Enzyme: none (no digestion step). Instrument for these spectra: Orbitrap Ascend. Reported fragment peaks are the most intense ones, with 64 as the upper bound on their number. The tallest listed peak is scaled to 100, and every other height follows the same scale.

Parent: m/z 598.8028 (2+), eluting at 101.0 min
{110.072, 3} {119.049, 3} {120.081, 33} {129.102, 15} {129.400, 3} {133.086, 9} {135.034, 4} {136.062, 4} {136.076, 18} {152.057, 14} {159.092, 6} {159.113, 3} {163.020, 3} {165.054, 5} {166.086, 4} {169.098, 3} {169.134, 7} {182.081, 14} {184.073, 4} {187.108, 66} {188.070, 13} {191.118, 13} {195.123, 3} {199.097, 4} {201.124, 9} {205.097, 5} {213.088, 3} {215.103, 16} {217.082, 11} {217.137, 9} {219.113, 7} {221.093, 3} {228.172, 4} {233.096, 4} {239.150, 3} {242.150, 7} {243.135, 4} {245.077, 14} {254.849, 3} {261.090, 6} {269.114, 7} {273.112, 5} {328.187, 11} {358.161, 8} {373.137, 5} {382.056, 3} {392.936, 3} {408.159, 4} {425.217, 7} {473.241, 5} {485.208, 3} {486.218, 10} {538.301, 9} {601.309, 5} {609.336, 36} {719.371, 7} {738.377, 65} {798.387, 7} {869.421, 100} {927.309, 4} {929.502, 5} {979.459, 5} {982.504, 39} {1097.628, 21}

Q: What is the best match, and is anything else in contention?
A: DVIMEALRSY - 0.99

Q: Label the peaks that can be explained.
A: 136.076 [imm. Y] | 182.081 [y1] | 187.108 [a2] | 215.103 [b2] | 233.096 [int ME-CO] | 261.090 [int ME] | 269.114 [y2] | 328.187 [b3] | 425.217 [y3] | 473.241 [int VIME] | 538.301 [y4] | 609.336 [y5] | 738.377 [y6] | 869.421 [y7] | 982.504 [y8]

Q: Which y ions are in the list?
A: y1, y2, y3, y4, y5, y6, y7 and y8.

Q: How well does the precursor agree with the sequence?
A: Calculation gives m/z 598.8026, hence an error of +0.3 ppm.